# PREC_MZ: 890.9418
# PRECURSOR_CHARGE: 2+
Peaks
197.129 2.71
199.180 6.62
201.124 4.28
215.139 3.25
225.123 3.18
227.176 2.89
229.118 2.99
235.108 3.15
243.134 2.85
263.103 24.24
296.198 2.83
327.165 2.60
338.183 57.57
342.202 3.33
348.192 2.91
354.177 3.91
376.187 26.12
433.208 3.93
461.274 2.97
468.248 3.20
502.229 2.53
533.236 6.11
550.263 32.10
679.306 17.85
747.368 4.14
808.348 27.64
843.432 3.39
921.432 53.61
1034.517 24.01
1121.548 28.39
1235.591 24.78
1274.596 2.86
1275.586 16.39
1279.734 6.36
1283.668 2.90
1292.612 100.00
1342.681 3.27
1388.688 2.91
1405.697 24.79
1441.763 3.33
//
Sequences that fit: {"FDIIGNSIIEEPDYR": "very high"}
Formula: C80H121N19O27 | Mass error: +0.6 ppm | Intensity explained: 92% | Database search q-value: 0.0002 | Taxon: Saccharomyces cerevisiae | Precursor neutral mass: 1779.869 Da
Explained peaks: int. II-CO at 199.180 | int. SI at 201.124 | int. IE-CO at 215.139 | int. IE-H2O at 225.123 | int. II at 227.176 | int. DI at 229.118 | a2+ at 235.108 | int. IE at 243.134 | b2+ at 263.103 | y2+ at 338.183 | int. DII at 342.202 | a3+ at 348.192 | b3+ at 376.187 | y4-NH3+ at 533.236 | y4+ at 550.263 | y5+ at 679.306 | b7+ at 747.368 | y6+ at 808.348 | b8-NH3+ at 843.432 | y7+ at 921.432 | y8+ at 1034.517 | y9+ at 1121.548 | y10+ at 1235.591 | y11-H2O+ at 1274.596 | y11-NH3+ at 1275.586 | y11+ at 1292.612 | y12+ at 1405.697

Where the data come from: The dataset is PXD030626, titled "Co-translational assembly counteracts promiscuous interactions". The sample was sourced from Saccharomyces cerevisiae. Proteolysis: trypsin. Which instrument? Orbitrap Fusion Lumos. Note that fragments of known charge are reported as if singly charged.